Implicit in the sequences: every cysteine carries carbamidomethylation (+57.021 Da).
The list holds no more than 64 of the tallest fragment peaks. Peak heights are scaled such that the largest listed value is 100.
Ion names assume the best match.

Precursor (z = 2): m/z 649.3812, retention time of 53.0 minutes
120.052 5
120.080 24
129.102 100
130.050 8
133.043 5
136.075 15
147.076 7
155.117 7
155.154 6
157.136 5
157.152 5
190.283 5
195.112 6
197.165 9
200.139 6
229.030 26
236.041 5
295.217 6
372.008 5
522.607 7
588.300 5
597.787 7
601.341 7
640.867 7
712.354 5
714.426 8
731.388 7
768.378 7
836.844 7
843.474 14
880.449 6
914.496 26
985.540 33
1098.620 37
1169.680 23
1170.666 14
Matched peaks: y5 = 601.341; y6 +L = 714.426; y7 +E = 843.474; y8 +A = 914.496; y9 +A = 985.540; y10 +L = 1098.620; y11 +A = 1169.680; b2 +KA = 200.139; b3-18 = 295.217; p-17^2+ = 640.867
Ranked matches: {"KALAAELNQLRA": "confident"}
Calculated monoisotopic mass: 1296.7514 Da
Error: -2.7 ppm
Bonds covered: 7 of 11
Protein match: Glial fibrillary acidic protein (GFAP, P14136)
Location: 95-106
Taxon: Homo sapiens

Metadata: The sample material stems from Homo sapiens. Protease used: Lys-N. The instrument in this experiment was Orbitrap Eclipse; ions were fragmented by HCD.